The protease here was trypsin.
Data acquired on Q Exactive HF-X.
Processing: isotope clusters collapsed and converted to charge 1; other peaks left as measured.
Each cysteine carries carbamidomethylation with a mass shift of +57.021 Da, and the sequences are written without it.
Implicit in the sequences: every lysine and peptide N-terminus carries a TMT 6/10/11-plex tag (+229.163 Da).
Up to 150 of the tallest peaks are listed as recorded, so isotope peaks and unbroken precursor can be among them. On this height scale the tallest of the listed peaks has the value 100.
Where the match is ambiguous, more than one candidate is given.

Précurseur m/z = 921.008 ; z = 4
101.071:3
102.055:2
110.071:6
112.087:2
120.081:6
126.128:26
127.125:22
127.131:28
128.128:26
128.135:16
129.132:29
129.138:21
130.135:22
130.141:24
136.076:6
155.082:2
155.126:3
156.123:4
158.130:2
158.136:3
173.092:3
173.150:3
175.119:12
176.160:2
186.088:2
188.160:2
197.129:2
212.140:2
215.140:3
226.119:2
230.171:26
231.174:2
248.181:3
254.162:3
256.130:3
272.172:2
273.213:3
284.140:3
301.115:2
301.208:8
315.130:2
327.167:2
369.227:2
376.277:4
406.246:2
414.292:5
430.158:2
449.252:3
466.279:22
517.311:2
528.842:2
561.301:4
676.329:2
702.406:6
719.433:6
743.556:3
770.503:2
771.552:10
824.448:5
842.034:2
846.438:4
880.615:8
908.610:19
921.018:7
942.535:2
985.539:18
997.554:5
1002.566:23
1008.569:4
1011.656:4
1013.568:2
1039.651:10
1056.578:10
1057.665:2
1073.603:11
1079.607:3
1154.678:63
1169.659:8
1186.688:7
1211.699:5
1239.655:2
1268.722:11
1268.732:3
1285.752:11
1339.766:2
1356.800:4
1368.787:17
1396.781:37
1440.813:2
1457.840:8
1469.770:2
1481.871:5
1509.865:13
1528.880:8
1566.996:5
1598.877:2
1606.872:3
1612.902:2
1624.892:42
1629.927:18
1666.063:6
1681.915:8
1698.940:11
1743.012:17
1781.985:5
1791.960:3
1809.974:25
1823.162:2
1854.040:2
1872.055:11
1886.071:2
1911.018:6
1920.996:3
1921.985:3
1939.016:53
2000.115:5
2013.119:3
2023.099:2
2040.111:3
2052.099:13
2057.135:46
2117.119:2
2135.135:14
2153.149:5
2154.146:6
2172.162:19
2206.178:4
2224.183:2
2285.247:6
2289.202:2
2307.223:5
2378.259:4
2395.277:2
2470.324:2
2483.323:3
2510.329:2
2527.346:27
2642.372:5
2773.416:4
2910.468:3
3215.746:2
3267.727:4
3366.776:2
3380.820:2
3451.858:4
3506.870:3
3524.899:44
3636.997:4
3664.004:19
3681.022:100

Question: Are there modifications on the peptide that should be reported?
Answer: No, nothing to report.

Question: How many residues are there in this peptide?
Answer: Residues: 30.

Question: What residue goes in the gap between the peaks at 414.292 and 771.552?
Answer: Spacing 357.260 -> lysine (K) with a TMT 6/10/11-plex tag, residue mass 357.258.

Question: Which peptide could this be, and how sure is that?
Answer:
* ALKHMDGGQIDGQEITATAVLAPWPRPPPR (prob. 99%)

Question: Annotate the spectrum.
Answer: 175.119 -> y1, 272.172 -> y2, 369.227 -> y3, 466.279 -> y4, 719.433 -> y6, 1002.566 -> y8, 1073.603 -> y9, 1186.688 -> y10, 1285.752 -> y11, 1356.800 -> y12, 1457.840 -> y13, 1528.880 -> y14, 1629.927 -> y15, 1743.012 -> y16, 1872.055 -> y17, 2000.115 -> y18, 2057.135 -> y19, 2172.162 -> y20, 2285.247 -> y21, 2470.324 -> y23, 2527.346 -> y24, 2642.372 -> y25, 2773.416 -> y26, 2910.468 -> y27, 3267.727 -> y28, 3380.820 -> y29, 301.208 -> b1, 414.292 -> b2, 771.552 -> b3, 908.610 -> b4, 1039.651 -> b5, 1154.678 -> b6, 1211.699 -> b7, 1268.722 -> b8, 1396.781 -> b9, 1509.865 -> b10, 1624.892 -> b11, 1681.915 -> b12, 1809.974 -> b13, 1939.016 -> b14, 2052.099 -> b15, 2153.149 -> b16, 2224.183 -> b17, 3215.746 -> b26, 254.162 -> y2-H2O, 449.252 -> y4-NH3, 702.406 -> y6-NH3, 985.539 -> y8-NH3, 1056.578 -> y9-NH3, 1268.732 -> y11-NH3, 1339.766 -> y12-NH3, 1440.813 -> y13-NH3, 1612.902 -> y15-NH3, 1854.040 -> y17-H2O, 2040.111 -> y19-NH3, 2395.277 -> y22-H2O, 2510.329 -> y24-NH3, 1606.872 -> b11-H2O, 1791.960 -> b13-H2O, 1920.996 -> b14-H2O, 2135.135 -> b16-H2O, 2206.178 -> b17-H2O, 2307.223 -> b18-H2O, 2378.259 -> b19-H2O, 1239.655 -> b20-NH3²⁺, 273.213 -> a1, 743.556 -> a3, 880.615 -> a4, 1011.656 -> a5, 1368.787 -> a9, 1481.871 -> a10, 1781.985 -> a13, 1911.018 -> a14, 3681.022 -> precursor, 155.082 -> int TA-H2O, 173.092 -> int TA, 186.088 -> int GQ, 197.129 -> int IT-H2O, 215.140 -> int IT, 284.140 -> int PW, 301.115 -> int DGQ, 315.130 -> int GQE, 430.158 -> int DGQE, 101.071 -> imm(Q), 102.055 -> imm(E), 110.071 -> imm(H), 112.087 -> imm(R-NH3), 230.171 -> whole tag, 126.128 -> reporter, 127.125 -> reporter, 127.131 -> reporter, 128.128 -> reporter, 128.135 -> reporter, 129.132 -> reporter, 129.138 -> reporter, 130.135 -> reporter, 130.141 -> reporter, 231.174 -> whole tag+i, 1921.985 -> b14-H2O+i, 2154.146 -> b16+i

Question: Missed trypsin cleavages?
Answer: Yes, 1: after K3.

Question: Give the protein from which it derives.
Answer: RNA-binding protein with serine-rich domain 1 (RNPS1, Q15287), residues 219 to 248.

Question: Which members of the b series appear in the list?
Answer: b1, b2, b3, b4, b5, b6, b7, b8, b9, b10, b11, b12, b13, b14, b15, b16, b17 and b26.